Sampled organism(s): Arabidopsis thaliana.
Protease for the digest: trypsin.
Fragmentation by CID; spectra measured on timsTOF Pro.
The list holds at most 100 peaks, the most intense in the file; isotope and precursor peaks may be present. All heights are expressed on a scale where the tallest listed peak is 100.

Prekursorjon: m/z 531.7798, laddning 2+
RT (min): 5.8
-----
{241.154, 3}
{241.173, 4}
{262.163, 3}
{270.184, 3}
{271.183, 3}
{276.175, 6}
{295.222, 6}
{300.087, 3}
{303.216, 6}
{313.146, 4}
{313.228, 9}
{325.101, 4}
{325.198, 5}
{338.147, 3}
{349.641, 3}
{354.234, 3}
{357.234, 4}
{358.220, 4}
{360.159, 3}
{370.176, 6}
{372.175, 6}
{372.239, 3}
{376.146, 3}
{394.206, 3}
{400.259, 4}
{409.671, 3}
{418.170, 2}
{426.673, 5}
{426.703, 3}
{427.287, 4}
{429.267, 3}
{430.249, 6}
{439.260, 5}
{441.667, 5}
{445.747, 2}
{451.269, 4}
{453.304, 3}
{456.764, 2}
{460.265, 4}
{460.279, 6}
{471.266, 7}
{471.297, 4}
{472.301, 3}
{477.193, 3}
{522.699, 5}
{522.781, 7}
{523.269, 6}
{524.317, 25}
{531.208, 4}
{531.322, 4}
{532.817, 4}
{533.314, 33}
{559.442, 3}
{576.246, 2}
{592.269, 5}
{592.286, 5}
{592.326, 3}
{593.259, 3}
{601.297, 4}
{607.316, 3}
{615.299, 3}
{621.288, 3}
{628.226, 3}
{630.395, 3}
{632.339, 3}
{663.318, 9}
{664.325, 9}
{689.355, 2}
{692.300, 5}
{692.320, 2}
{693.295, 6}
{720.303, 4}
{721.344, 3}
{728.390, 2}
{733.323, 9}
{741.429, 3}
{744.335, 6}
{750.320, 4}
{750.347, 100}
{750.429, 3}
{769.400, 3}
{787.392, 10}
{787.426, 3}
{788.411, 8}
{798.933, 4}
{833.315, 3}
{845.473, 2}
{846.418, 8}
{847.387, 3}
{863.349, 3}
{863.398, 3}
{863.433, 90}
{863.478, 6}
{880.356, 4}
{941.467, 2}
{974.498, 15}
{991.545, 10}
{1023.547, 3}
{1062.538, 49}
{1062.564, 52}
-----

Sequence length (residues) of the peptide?
The peptide is 10 residues long.

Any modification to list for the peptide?
No, nothing to report.

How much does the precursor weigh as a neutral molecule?
It comes to 1061.545 Da, via (m/z − 1.00728) × 2.

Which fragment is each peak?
{"276.175": "y2 +TR", "592.269": "y5 +SND", "663.318": "y6 +A", "750.347": "y7 +S", "863.433": "y8 +L", "991.545": "y9 +K", "313.228": "b3 +AKL", "400.259": "b4 +S", "471.297": "b5 +A", "787.392": "b8 +SND", "394.206": "b8++", "733.323": "y7-NH3", "846.418": "y8-NH3", "974.498": "y9-NH3", "295.222": "b3-H2O", "769.400": "b8-H2O", "522.781": "prec-H2O++", "523.269": "prec-NH3++", "1062.564": "prec"}

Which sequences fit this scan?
{"AKLSASNDTR": "99%"}

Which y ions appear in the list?
y2, y5, y6, y7, y8 and y9.

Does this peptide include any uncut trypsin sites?
Number missed: 1, directly after K2.